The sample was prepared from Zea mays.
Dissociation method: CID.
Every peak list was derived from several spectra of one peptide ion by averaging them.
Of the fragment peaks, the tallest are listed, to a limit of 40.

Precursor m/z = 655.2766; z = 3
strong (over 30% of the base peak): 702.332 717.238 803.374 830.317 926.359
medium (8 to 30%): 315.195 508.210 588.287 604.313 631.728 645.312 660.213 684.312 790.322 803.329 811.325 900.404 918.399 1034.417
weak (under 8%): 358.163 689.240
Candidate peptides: {"HYDDEGLTDDTGGSDAPAK": 0.99}
Formula: C80H118N22O36
Cleavages seen: 9 of 18
Explained peaks: 315.20 y3; 588.29 y6; 645.31 y7; 702.33 y8; 803.37 y9; 918.40 y10; 660.21 b5; 717.24 b6; 830.32 b7; 631.73 b11 2+; 684.31 y8-H2O; 900.40 y10-H2O; 508.21 y11-H2O 2+; 689.24 a6